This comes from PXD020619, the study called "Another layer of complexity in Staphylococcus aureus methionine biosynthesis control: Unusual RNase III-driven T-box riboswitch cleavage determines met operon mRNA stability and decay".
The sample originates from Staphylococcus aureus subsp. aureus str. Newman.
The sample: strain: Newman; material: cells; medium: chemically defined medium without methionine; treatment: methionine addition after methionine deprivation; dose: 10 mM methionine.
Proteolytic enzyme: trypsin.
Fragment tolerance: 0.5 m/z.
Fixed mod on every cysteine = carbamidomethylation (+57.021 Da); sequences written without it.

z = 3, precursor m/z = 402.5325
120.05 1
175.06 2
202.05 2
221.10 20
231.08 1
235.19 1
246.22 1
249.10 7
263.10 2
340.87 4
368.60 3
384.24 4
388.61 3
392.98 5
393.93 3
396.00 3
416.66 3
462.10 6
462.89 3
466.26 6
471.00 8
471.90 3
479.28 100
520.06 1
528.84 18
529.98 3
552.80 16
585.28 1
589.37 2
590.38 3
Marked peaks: nothing assigned
Best match: no peptide assigned
Measured neutral mass: 1204.576 Da